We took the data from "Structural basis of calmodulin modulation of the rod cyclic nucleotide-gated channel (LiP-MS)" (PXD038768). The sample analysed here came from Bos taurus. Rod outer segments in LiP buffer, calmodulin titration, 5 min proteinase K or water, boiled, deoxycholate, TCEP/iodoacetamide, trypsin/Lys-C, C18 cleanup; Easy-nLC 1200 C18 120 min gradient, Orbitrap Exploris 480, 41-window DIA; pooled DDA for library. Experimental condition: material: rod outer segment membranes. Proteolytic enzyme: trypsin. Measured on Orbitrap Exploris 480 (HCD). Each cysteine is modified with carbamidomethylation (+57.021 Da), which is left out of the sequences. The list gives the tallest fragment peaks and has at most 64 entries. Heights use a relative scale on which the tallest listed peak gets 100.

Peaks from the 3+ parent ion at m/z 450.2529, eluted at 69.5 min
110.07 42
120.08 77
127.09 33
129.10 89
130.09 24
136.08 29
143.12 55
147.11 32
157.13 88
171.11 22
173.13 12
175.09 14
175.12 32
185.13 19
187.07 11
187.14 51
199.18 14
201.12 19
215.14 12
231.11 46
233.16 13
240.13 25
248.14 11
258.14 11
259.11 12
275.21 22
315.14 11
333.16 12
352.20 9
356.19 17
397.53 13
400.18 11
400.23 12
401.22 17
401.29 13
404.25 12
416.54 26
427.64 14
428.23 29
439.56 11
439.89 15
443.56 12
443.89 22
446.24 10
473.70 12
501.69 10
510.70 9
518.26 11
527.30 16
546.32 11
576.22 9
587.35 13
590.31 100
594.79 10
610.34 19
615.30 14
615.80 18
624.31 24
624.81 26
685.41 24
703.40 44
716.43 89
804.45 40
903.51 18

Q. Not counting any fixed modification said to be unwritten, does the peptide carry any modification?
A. None.

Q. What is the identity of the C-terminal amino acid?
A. K = lysine.

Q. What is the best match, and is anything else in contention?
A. QFGIVTIGEEKK [high]

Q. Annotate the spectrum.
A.
mz,ion
147.11,y1
275.21,y2
404.25,y3
590.31,y5
703.40,y6
352.20,y6²⁺
804.45,y7
903.51,y8
333.16,b3
446.24,b4
129.10,y1-H2O
130.09,y1-NH3
258.14,y4-H2O²⁺
259.11,b2-NH3
315.14,b3-H2O
428.23,b4-H2O
248.14,a2
120.08,F immonium

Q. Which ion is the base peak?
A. The identity of the m/z 590.31 peak is y5: the last 5 residues (GEEKK), charge 1+.

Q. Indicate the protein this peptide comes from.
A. Neuronal membrane glycoprotein M6-a (GPM6A, Q0VD07), residues 179 to 190.

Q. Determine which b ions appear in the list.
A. b3 and b4.

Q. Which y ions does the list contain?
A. y1, y2, y3, y5, y6, y7 and y8.